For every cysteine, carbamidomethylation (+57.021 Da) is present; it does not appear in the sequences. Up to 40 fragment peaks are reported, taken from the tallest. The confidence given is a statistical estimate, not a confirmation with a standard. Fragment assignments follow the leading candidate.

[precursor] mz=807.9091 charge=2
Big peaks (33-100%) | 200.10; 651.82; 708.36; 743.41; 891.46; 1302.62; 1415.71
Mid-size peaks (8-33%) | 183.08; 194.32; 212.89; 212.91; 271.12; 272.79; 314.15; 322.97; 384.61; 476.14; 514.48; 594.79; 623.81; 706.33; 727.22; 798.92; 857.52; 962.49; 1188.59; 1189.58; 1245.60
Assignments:
706.33,y7
891.46,y9
962.49,y10
1188.59,y12
594.79,y12^2+
1245.60,y13
1302.62,y14
651.82,y14^2+
1415.71,y15
708.36,y15^2+
200.10,b2
183.08,b2-NH3
Interpretation: AQIGGPEAGKSEQSGAK - 0.90
Modifications: none
Chemical formula: C66H111N21O26
Calculated mass: 1613.8009 Da
Share of listed intensity explained: 56%
Backbone bonds with an ion: 7 of 16
Organism: Mus musculus

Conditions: Sample organism: Mus musculus. The sample was digested using trypsin. Fragmentation was carried out by HCD, with Q Exactive HF as the instrument.